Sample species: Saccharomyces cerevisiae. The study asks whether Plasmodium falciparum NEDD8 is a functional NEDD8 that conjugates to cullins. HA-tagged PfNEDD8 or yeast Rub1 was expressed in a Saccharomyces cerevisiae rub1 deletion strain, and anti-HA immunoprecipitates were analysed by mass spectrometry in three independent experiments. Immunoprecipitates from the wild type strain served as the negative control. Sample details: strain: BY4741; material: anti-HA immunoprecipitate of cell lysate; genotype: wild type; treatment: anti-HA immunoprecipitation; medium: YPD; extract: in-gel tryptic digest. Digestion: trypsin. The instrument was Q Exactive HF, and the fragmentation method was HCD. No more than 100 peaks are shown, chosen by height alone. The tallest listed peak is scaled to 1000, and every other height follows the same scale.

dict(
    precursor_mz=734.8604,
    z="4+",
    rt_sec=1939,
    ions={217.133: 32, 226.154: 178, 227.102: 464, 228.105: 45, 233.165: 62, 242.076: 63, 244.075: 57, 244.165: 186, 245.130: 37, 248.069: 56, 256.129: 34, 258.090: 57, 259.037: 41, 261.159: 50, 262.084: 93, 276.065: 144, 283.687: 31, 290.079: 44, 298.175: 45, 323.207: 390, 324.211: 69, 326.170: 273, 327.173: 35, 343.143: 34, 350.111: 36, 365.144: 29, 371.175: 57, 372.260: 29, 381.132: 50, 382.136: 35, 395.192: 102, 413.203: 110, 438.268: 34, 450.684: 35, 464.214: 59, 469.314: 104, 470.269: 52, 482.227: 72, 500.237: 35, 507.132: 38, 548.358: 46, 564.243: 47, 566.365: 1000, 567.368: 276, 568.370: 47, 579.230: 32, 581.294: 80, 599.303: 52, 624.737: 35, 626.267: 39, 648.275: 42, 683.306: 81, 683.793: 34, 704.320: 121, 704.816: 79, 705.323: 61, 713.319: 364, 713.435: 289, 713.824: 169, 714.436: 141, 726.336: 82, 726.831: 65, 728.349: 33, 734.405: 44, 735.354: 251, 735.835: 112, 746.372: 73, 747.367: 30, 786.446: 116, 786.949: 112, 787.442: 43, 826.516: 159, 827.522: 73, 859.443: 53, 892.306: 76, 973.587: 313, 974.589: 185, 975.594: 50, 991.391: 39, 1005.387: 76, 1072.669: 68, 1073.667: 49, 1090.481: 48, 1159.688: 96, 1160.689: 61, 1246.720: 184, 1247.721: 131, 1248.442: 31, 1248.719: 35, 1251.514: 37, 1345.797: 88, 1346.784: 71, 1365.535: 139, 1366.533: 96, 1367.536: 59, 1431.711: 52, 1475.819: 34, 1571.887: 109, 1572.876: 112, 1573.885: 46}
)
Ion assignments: 217.133 FP-CO internal, 226.154 y2-H2O, 227.102 PE internal, 228.105 PE internal M+1, 233.165 FI-CO internal, 244.075 C(cam)T-H2O internal, 244.165 y2, 245.130 FP internal, 248.069 a2, 258.090 PC(cam) internal, 261.159 FI internal, 262.084 C(cam)T internal, 276.065 b2, 283.687 y5++, 298.175 TVP internal, 323.207 PPK internal, 324.211 PPK internal M+1, 326.170 VPE internal, 327.173 VPE internal M+1, 371.175 PC(cam)I internal, 372.260 y3, 413.203 PEVS internal, 469.314 y4, 500.237 PEVSS internal, 507.132 b4, 566.365 y5, 567.368 y5 M+1, 568.370 y5 M+2, 599.303 PEVSSV internal, 624.737 b10-H2O++, 713.435 y6, 714.436 y6 M+1, 786.446 y14++, 786.949 y14++ M+1, 826.516 y7, 827.522 y7 M+1, 892.306 b7, 973.587 y8, 974.589 y8 M+1, 975.594 y8 M+2, 1005.387 b8, 1072.669 y9, 1073.667 y9 M+1, 1159.688 y10, 1160.689 y10 M+1, 1246.720 y11, 1247.721 y11 M+1, 1248.719 y11 M+2, 1345.797 y12, 1365.535 b11, 1366.533 b11 M+1, 1367.536 b11 M+2, 1571.887 y14
Best match: DC(cam)GC(pam)KPC(cam)IC(cam)TVPEVSSVFIFPPKPK
P(correct): 0.90
Modified residues: carbamidomethylation on C2, propionamide on C4, carbamidomethylation on C7 and carbamidomethylation on C9
Elemental formula: C130H206N32O37S4
Explained intensity: 68%
Bonds covered: 16 of 24
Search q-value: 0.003
Precursor neutral mass: 2935.412 Da
Order taken from the database: D1-C2, G3-C4, K5-C7, C9-V11, P12-E13, P24-K25